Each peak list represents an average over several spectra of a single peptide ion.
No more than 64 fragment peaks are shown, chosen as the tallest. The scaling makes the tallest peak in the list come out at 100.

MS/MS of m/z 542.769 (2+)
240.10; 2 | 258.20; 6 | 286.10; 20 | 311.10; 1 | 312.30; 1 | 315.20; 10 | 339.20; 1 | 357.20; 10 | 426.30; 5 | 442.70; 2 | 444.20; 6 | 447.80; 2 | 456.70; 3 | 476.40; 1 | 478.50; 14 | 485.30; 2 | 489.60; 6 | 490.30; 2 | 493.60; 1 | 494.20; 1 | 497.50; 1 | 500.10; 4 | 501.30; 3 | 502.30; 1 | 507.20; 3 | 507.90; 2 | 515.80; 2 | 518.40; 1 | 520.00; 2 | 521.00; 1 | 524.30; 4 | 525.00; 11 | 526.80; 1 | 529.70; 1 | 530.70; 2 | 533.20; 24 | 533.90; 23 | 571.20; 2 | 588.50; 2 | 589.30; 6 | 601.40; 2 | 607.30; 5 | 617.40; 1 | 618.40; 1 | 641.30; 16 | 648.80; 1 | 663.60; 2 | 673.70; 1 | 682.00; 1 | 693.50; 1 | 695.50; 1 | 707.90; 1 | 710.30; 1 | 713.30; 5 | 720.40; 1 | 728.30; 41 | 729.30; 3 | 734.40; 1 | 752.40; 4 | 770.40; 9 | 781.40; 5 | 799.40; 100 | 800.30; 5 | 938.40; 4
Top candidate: DGIASYYPAK [99%]
Mods: none; Calculated mass: 1083.5237 Da; Intensity explained: 69%; Bonds covered: 8 of 9
Peak identities:
* 258.20 = a3+
* 286.10 = b3+
* 315.20 = y3+
* 357.20 = b4+
* 426.30 = b5-H2O+
* 444.20 = b5+
* 456.70 = y8++
* 485.30 = y9++
* 533.90 = precursor-H2O++
* 589.30 = b6-H2O+
* 607.30 = b6+
* 641.30 = y5+
* 728.30 = y6+
* 729.30 = y6+ M+1
* 752.40 = b7-H2O+
* 770.40 = b7+
* 781.40 = y7-H2O+
* 799.40 = y7+
* 800.30 = y7+ M+1
* 938.40 = b9+

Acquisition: The sample comes from Schizosaccharomyces pombe. MS/MS fragmentation: CID. Fragment tolerance: 0.5 m/z.